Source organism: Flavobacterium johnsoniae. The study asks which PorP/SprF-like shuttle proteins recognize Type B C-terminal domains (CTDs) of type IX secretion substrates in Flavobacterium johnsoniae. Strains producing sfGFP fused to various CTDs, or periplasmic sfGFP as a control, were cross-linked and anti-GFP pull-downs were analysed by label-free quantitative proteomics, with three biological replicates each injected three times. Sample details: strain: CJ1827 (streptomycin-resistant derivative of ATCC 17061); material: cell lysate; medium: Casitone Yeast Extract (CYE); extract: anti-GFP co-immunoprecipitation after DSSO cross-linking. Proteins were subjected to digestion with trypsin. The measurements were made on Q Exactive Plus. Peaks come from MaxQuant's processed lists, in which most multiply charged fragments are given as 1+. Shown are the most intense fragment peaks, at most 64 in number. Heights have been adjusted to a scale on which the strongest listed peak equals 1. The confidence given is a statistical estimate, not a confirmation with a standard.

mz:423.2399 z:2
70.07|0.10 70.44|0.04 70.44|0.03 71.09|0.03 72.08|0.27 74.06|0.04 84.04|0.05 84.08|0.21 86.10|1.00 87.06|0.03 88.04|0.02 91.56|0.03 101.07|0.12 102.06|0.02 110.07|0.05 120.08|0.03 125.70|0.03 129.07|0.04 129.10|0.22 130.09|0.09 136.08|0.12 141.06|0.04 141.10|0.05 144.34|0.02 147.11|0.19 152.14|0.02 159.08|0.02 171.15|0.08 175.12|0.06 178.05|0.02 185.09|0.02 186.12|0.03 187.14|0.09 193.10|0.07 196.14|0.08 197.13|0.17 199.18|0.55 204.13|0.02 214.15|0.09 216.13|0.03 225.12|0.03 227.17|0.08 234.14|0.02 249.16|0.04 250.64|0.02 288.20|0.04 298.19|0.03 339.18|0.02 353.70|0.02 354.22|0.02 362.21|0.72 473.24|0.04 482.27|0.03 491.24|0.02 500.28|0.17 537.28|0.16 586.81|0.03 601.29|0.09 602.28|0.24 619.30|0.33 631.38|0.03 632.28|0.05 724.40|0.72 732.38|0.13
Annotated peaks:
147.11 y1+ +K
234.14 y2+ +S
491.24 y4+ +EQ
619.30 y5+ +Q
732.38 y6+ +I
227.17 b2+ +LI
129.10 y1-H2O+
130.09 y1-NH3+
216.13 y2-H2O+
473.24 y4-H2O+
601.29 y5-H2O+
602.28 y5-NH3+
199.18 a2+
84.04 immonium E-H2O
84.08 immonium K-NH3
86.10 immonium L/I
101.07 immonium Q
102.06 immonium E
Possible peptides:
1. LIQEQSK, confident
Modifications: none; Chemical formula: C36H64N10O13; Calculated monoisotopic mass: 844.4654 Da; Matched intensity: 47%; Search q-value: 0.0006; Observed mass: 844.465 Da; Residues whose order the peaks leave open: E4-Q5